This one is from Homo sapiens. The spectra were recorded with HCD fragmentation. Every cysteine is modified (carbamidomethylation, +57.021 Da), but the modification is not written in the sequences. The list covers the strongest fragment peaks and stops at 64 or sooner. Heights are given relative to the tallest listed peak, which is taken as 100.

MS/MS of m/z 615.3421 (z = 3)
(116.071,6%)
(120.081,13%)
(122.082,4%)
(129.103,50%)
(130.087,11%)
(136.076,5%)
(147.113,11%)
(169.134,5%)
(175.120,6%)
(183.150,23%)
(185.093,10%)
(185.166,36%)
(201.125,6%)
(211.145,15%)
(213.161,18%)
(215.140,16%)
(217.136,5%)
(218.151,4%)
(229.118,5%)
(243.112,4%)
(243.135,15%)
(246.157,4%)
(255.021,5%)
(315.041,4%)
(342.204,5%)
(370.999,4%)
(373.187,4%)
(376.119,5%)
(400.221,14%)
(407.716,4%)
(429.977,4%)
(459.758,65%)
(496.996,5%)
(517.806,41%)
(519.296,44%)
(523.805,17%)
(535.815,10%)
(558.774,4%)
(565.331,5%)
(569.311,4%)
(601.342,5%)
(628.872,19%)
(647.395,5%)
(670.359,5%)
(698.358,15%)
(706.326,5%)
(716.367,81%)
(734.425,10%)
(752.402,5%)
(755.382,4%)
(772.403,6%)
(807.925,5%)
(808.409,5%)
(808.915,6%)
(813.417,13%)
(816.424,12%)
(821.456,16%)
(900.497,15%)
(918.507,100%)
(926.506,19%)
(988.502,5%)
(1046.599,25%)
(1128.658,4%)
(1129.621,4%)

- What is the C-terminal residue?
  Lysine, symbol K.

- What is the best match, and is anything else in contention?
  * KVLEMDPLPSSKPFQK (99%)

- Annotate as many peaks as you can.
  y1 (147.113); y4 (519.296); y5 (647.395); y6 (734.425); y7 (821.456); y8 (918.507); y8++ (459.758); y10 (1128.658); y14++ (808.915); b5 (601.342); b6 (716.367); b7 (813.417); b8 (926.506); y1-H2O (129.103); y1-NH3 (130.087); y8-H2O (900.497); b2-NH3 (211.145); b6-H2O (698.358); internal PS (185.093); internal VL-CO (185.166); internal VL (213.161); internal LE-CO (215.140); internal LE (243.135); internal VLE (342.204); internal PFQ (373.187); internal EMD (376.119); internal PSSK (400.221); imm(F) (120.081)

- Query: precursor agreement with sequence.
  The theoretical value, m/z 615.3377, yields a relative error of +7.1 ppm.

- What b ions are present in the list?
  b5, b6, b7 and b8.